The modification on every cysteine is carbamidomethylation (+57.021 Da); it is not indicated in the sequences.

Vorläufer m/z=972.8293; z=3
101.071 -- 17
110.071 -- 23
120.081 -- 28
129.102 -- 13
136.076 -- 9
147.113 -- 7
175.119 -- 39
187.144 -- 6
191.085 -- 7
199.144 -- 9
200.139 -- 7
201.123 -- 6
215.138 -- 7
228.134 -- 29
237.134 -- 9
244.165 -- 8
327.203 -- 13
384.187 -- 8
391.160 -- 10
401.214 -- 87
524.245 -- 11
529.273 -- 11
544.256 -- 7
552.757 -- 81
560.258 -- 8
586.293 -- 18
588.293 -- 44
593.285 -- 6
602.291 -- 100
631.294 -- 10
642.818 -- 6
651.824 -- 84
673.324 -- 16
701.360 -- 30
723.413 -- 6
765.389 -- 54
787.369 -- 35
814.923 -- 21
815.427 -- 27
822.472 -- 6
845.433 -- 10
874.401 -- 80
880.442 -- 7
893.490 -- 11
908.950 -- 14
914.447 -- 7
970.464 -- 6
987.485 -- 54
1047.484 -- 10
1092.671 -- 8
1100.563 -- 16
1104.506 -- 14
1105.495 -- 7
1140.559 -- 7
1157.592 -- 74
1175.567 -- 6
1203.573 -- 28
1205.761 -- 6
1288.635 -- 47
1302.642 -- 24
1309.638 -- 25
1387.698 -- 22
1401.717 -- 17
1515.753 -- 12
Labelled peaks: y1 +R (175.119) | y3 +PE (401.214) | y4 +Q (529.273) | y5 +G (586.293) | y6 +S (673.324) | y7 +N (787.369) | y8 +S (874.401) | y9 +L (987.485) | y10 +L (1100.563) | y11 +G (1157.592) | y12 +M (1288.635) | y13 +V (1387.698) | y14 +Q (1515.753) | b2 +HV (237.134) | b5 +DAH (560.258) | b6 +A (631.294) | b8 +TL (845.433) | b10 +SD (1047.484) | b10^2+ (524.245) | b11 +G (1104.506) | b11^2+ (552.757) | b12 +V (1203.573) | b12^2+ (602.291) | b13 +V (1302.642) | b13^2+ (651.824) | b14 +V (1401.717) | b14^2+ (701.360) | b15^2+ +Q (765.389) | b16^2+ +V (814.923) | b17^2+ +M (880.442) | b18^2+ +G (908.950) | y3-NH3 (384.187) | y9-NH3 (970.464) | y11-NH3 (1140.559) | b9-H2O (914.447) | b12-H2O^2+ (593.285) | b13-H2O^2+ (642.818) | internal-TL-CO (187.144) | internal-VV (199.144) | internal-VQ-CO (200.139) | internal-LS (201.123) | internal-TL (215.138) | internal-VQ (228.134) | internal-VVQ (327.203) | imm. Q (101.071) | imm. H (110.071) | b16^2+ M+1 (815.427)
Best candidate: HVDAHATLSDGVVVQVMGLLSNSGQPER 99%
Modified residues: none; Theoretical neutral mass: 2915.4560 Da; Precursor error: +3.5 ppm; Share of listed intensity explained: 86%; Bonds covered: 21 of 27; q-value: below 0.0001; Organism: Homo sapiens; Order not shown by the fragments: H1-V2, D3-H5, T7-L8, S9-D10, P26-E27

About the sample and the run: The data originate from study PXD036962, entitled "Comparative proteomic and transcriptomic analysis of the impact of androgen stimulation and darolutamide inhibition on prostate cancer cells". The analysed material came from Homo sapiens. Recorded for this sample: strain: VCaP; material: prostate cancer cell line. Digestion was done with trypsin. These are HCD spectra acquired on Q Exactive Plus.